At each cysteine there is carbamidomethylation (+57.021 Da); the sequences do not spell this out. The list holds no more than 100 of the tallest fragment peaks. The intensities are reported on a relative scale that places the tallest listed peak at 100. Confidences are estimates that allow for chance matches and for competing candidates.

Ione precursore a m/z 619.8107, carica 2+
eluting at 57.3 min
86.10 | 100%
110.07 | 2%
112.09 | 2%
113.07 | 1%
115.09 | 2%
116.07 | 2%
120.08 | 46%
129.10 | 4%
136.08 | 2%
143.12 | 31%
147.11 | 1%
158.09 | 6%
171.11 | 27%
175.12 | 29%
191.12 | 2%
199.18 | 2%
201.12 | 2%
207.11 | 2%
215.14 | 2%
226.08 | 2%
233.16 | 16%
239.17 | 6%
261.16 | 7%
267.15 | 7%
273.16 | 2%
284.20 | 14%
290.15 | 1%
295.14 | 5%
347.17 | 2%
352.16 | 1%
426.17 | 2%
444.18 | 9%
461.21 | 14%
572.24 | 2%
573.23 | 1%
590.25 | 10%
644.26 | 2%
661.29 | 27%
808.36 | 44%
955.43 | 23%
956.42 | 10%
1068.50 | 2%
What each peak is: y1 = 175.12 | y2 = 290.15 | y3 = 347.17 | y4 = 461.21 | y5 = 590.25 | y6 = 661.29 | y7 = 808.36 | y8 = 955.43 | b2 = 171.11 | b3 = 284.20 | y1-NH3 = 158.09 | y4-NH3 = 444.18 | y5-H2O = 572.24 | y5-NH3 = 573.23 | y6-NH3 = 644.26 | a2 = 143.12 | int(LF-CO) = 233.16 | int(LF) = 261.16 | int(FF-CO) = 267.15 | int(FF) = 295.14 | immonium L/I = 86.10 | immonium R-NH3 = 112.09 | immonium F = 120.08
Hits:
#1 GLLFFAENGDR, 0.99
Chemical formula: C56H83N15O17; Calculated monoisotopic mass: 1237.6091 Da; Cleavages seen: 9 of 10; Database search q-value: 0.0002; Protein match: Laminin subunit alpha-3 (LAMA3, Q16787); Species: Homo sapiens; Neutral mass: 1237.607 Da; Residues whose order the peaks leave open: G1-L2

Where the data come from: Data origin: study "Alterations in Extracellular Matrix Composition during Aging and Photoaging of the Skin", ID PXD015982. Material from Homo sapiens was analysed. Recorded for this sample: material: skin, hip. Digestion: trypsin. The data come from LTQ Orbitrap Velos.